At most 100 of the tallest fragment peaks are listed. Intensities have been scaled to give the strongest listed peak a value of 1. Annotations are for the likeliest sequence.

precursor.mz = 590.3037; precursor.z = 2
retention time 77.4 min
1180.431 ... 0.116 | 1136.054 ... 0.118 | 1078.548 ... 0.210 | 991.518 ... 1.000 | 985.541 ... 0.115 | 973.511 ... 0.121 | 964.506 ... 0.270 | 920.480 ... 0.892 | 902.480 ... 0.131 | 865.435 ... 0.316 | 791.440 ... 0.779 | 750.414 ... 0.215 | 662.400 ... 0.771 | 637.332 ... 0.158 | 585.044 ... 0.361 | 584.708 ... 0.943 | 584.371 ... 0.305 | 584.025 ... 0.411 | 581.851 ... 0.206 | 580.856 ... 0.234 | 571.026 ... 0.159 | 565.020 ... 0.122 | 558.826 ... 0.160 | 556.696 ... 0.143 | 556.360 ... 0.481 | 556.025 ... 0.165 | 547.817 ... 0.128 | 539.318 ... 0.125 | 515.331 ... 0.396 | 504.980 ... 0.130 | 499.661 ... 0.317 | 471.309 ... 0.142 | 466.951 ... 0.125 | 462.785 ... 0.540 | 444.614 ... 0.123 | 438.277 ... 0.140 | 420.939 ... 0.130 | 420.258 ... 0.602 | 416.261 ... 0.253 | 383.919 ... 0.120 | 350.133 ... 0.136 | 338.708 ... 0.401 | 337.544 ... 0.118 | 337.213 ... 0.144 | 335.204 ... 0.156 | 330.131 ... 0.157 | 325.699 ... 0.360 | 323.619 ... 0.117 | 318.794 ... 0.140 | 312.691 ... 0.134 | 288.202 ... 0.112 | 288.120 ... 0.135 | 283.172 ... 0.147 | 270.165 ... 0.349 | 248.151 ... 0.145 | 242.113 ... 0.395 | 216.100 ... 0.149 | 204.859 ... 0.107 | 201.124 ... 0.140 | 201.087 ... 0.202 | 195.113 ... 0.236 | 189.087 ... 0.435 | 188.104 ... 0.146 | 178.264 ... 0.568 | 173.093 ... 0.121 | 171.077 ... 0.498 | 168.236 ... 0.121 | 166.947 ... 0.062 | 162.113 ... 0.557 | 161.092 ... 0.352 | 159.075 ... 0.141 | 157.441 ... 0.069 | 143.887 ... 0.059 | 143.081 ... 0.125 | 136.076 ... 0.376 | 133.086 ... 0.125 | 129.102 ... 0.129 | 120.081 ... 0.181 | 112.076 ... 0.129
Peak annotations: 120.081 imm F, 161.092 a2, 171.077 b2-H2O, 189.087 b2, 242.113 b3-H2O, 288.120 SAE internal, 288.202 y2, 330.131 AEE internal, 416.261 y3, 515.331 y4, 662.400 y5, 791.440 y6, 902.480 y7-H2O, 920.480 y7, 973.511 y8-H2O, 991.518 y8, 1078.548 y9
Match: TSAEEFVQRL
Posterior probability: 99%
Calculated mass: 1178.5932 Da
Mass error: -0.3 ppm
Bonds covered: 8 of 9
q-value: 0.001
From protein: Pre-mRNA-splicing factor ATP-dependent RNA helicase DHX16 (DHX16, O60231)
Protein positions: 38-47
Species: Homo sapiens
Observed mass: 1178.593 Da

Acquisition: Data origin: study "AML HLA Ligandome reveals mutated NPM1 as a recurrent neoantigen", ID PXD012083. In terms of species, the sample is from Homo sapiens. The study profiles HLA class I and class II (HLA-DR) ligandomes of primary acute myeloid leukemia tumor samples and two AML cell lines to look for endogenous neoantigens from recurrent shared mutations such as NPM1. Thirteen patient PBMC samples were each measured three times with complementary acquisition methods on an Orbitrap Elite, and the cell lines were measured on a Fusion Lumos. Experimental condition: clinical group: acute myeloid leukemia; extract: HLA-bound peptides (immunoprecipitation). Enzyme: none (no digestion step). For these spectra the fragmentation method was HCD.